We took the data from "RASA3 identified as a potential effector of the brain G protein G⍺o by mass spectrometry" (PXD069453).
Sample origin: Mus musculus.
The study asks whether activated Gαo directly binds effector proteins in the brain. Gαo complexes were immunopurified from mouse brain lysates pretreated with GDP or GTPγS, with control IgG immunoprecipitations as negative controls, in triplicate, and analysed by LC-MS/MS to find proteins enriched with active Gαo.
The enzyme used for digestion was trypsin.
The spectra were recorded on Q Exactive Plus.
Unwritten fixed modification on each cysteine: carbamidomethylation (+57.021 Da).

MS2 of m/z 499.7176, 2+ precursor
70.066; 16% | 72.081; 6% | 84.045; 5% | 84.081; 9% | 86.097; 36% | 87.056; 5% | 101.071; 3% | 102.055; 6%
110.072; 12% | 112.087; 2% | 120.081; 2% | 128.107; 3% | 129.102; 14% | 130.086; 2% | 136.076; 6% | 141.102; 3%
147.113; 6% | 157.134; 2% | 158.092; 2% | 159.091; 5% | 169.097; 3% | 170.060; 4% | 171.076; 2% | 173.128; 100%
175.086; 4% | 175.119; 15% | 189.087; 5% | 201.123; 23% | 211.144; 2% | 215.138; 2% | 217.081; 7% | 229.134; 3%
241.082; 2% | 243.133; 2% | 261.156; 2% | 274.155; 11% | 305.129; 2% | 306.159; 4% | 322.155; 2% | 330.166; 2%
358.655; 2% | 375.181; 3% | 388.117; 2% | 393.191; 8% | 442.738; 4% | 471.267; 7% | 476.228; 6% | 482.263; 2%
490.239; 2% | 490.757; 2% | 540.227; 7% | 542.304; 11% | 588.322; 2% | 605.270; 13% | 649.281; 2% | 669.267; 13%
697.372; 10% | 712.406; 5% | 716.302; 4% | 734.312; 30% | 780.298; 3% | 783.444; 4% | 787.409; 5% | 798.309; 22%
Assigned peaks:
imm E-H2O 84.045
imm L/I 86.097
imm E 102.055
imm R-NH3 112.087
y1-NH3 158.092
a2 173.128
y1 175.119
b2 201.123
internal LE-CO 215.138
internal LE 243.133
y2 306.159
b3 330.166
y3-H2O 375.181
y3 393.191
y4-CH4SO 476.228
y4 540.227
y5-CH4SO 605.270
y5 669.267
y6-CH4SO 734.312
y6-H2O 780.298
y6 798.309
Suggested sequence: SLEEM[Oxidation]SMR 0.98
Chemical formula: C38H67N11O16S2; Theoretical neutral mass: 997.4209 Da; Bonds covered: 6 of 7; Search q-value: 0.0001; Protein match: Unconventional myosin-XVIIIa (Myo18a, Q9JMH9); Position in protein: 35-42; Protein's organism: Mus musculus; Neutral mass: 997.421 Da; Order not shown by the fragments: S1-L2
Probably mixed in: SEAGLAGAPAR [z=2] - b2 217.081, y5 471.267, y6 542.304, y8 712.406, y9 783.444